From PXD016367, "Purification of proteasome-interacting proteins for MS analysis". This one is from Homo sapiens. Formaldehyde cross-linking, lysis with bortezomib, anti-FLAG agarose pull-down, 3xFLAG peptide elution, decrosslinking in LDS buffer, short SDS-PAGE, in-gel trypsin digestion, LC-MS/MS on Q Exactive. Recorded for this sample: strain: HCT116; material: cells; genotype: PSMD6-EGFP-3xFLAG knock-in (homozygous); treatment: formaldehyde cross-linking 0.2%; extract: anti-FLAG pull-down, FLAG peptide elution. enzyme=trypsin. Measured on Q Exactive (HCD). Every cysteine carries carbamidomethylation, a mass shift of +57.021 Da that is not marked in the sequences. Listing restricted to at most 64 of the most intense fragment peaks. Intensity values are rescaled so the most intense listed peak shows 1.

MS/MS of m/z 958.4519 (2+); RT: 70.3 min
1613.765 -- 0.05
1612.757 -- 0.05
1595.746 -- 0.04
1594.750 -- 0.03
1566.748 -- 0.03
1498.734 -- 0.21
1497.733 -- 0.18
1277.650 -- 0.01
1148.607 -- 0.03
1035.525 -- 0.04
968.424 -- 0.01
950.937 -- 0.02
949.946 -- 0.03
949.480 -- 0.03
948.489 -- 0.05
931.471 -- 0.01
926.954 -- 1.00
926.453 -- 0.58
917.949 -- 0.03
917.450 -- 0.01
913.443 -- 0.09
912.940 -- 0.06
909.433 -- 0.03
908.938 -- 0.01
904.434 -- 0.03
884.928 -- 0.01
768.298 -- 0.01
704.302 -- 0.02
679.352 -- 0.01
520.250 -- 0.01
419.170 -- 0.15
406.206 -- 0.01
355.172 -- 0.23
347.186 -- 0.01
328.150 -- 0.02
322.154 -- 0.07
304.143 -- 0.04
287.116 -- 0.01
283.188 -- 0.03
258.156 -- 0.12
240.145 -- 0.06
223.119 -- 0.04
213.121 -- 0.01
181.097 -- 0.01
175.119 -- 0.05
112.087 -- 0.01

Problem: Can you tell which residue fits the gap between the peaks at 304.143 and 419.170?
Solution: Gap 115.027: asparagine (N) with deamidation, residue mass 115.027.

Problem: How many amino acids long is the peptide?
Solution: Its length is 17 residues.

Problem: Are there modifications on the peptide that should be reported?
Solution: Yes, this peptide has oxidation on M1 and deamidation on N3.

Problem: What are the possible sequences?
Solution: M(ox)RN(deam)GYELSPTAAANFTR
Assignment confidence: 0.99

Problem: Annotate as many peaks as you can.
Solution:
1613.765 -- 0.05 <y15 iso1>
1612.757 -- 0.05 <y15>
1595.746 -- 0.04 <y15-NH3>
1594.750 -- 0.03 <y15-H2O>
1566.748 -- 0.03 <unassigned>
1498.734 -- 0.21 <y14 iso1>
1497.733 -- 0.18 <y14>
1277.650 -- 0.01 <y12>
1148.607 -- 0.03 <y11>
1035.525 -- 0.04 <y10>
968.424 -- 0.01 <unassigned>
950.937 -- 0.02 <unassigned>
949.946 -- 0.03 <precursor-NH3 2+>
949.480 -- 0.03 <unassigned>
948.489 -- 0.05 <y9>
931.471 -- 0.01 <y9-NH3>
926.954 -- 1.00 <precursor-CH4SO 2+ iso1>
926.453 -- 0.58 <precursor-CH4SO 2+>
917.949 -- 0.03 <unassigned>
917.450 -- 0.01 <unassigned>
913.443 -- 0.09 <unassigned>
912.940 -- 0.06 <unassigned>
909.433 -- 0.03 <unassigned>
908.938 -- 0.01 <unassigned>
904.434 -- 0.03 <unassigned>
884.928 -- 0.01 <y16 2+>
768.298 -- 0.01 <b6>
704.302 -- 0.02 <b6-CH4SO>
679.352 -- 0.01 <y6>
520.250 -- 0.01 <y4-NH3>
419.170 -- 0.15 <b3>
406.206 -- 0.01 <y3-NH3>
355.172 -- 0.23 <b3-CH4SO>
347.186 -- 0.01 <unassigned>
328.150 -- 0.02 <unassigned>
322.154 -- 0.07 <unassigned>
304.143 -- 0.04 <b2>
287.116 -- 0.01 <b2-NH3>
283.188 -- 0.03 <unassigned>
258.156 -- 0.12 <y2-H2O>
240.145 -- 0.06 <b2-CH4SO>
223.119 -- 0.04 <unassigned>
213.121 -- 0.01 <unassigned>
181.097 -- 0.01 <unassigned>
175.119 -- 0.05 <y1>
112.087 -- 0.01 <imm(R-NH3)>

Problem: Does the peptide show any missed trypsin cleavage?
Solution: The count is 1, after R2.

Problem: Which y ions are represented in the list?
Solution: y1, y6, y9, y10, y11, y12, y14, y15 and y16.